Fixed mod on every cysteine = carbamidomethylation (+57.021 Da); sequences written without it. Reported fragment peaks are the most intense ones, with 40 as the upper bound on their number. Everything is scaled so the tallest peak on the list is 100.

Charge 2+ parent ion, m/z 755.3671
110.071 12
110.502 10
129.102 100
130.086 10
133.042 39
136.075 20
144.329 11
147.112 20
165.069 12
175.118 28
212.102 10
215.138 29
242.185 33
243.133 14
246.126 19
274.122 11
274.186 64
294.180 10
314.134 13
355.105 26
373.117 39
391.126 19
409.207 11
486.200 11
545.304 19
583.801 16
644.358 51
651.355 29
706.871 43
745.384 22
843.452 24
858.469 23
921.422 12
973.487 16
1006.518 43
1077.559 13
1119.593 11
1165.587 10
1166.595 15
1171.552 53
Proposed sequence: ETCIYAQPESIAK
Conf.: fairly high
Modified residues: only the fixed ones | Elemental formula: C65H104N16O23S | Calculated monoisotopic mass: 1508.7181 Da | Intensity explained: 41% | Bonds covered: 5 of 12 | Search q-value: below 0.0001 | From protein: Collagen, type I, alpha 2 (COL1A2, A0A671TPX8) | Residues whose order the peaks leave open: E1-C3, A6-Q7, P8-A12
Matched peaks:
110.071 12 n/a
110.502 10 n/a
129.102 100 y1-18
130.086 10 y1-17
133.042 39 Imm-C(cam)
136.075 20 Imm-Y
144.329 11 n/a
147.112 20 y1
165.069 12 n/a
175.118 28 n/a
212.102 10 n/a
215.138 29 n/a
242.185 33 n/a
243.133 14 n/a
246.126 19 n/a
274.122 11 n/a
274.186 64 n/a
294.180 10 n/a
314.134 13 internal-PES
355.105 26 n/a
373.117 39 b3-18
391.126 19 b3
409.207 11 n/a
486.200 11 b4-18
545.304 19 n/a
583.801 16 n/a
644.358 51 y6
651.355 29 n/a
706.871 43 n/a
745.384 22 n/a
843.452 24 y8
858.469 23 n/a
921.422 12 n/a
973.487 16 n/a
1006.518 43 y9
1077.559 13 n/a
1119.593 11 y10
1165.587 10 n/a
1166.595 15 n/a
1171.552 53 n/a

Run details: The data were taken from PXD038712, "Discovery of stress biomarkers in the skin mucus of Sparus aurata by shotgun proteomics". Sample source (organism): Sparus aurata. The sample: material: skin mucus; treatment: hypoxia. The protein sample was treated with trypsin for digestion. MS/MS acquired on Q Exactive.